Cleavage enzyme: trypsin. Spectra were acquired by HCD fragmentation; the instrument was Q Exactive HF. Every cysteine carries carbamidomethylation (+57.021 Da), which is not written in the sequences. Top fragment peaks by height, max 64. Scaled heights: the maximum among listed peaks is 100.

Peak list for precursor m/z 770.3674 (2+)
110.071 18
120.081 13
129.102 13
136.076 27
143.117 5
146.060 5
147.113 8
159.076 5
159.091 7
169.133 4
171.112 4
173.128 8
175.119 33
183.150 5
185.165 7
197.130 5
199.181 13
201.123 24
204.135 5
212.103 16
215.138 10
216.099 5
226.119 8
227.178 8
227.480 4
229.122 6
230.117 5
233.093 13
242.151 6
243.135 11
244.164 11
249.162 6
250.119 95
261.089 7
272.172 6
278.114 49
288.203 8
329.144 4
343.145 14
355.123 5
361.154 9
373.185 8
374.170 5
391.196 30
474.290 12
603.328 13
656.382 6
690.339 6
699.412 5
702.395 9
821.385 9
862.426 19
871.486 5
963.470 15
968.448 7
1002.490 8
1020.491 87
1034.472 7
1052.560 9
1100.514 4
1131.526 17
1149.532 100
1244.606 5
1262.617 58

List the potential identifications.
{"NYLEGTCVEWLR": "99%"}

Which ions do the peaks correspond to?
1149.532 (y_9) | 250.119 (a_2) | 1020.491 (y_8) | 1262.617 (y_10) | 278.114 (b_2) | 175.119 (y_1) | 391.196 (b_3) | 136.076 (Y immonium) | 862.426 (y_6) | 1131.526 (y_9-H2O) | 963.470 (y_7) | 343.145 (int. TCV-H2O) | 603.328 (y_4) | 243.135 (int. LE) | 215.138 (int. LE-CO) | 702.395 (y_5) | 361.154 (int. TCV) | 288.203 (y_2) | 1002.490 (y_8-H2O) | 373.185 (b_3-H2O) | 159.091 (W immonium) | 261.089 (b_2-NH3) | 374.170 (b_3-NH3) | 159.076 (int. GT) | 1244.606 (y_10-H2O)

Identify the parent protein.
MHC class I lymphocyte antigen mRNA, 3' end (Q30304), residues 181 to 192; number of other genes with the same peptide: 31.